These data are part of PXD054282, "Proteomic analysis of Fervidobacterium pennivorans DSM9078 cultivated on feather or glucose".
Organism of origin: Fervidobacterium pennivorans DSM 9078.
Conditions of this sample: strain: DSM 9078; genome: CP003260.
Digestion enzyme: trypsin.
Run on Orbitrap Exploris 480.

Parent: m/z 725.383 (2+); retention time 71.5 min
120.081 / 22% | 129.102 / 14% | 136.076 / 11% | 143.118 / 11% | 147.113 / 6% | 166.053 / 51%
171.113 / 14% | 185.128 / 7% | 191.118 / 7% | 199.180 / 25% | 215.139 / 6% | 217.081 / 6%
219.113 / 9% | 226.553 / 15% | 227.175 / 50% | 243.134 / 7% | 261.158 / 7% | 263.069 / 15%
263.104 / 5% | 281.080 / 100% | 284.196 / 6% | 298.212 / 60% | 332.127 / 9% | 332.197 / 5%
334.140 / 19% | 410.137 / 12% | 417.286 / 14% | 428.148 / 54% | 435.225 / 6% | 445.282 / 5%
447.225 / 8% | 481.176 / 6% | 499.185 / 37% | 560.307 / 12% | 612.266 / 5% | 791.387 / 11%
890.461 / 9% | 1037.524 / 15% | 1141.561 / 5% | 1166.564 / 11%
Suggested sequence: VAIEFVDQLSSNK 0.99
Elemental formula: C64H104N16O22 | Calculated monoisotopic mass: 1448.7511 Da | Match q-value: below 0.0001 | From protein: ABC-type dipeptide transport system, periplasmic component (Ferpe_0304, H9UAA2) | Protein's organism: Fervidobacterium pennivorans | Neutral mass: 1448.751 Da | Order taken from the database: V1-A2, D7-L9
Identified fragments:
120.081: immonium F
129.102: y(1)-H2O
143.118: a(2)
147.113: y(1)
171.113: b(2)
261.158: y(2)
284.196: b(3)
435.225: y(4)
560.307: b(5)
791.387: y(7)
890.461: y(8)
1037.524: y(9)
1166.564: y(10)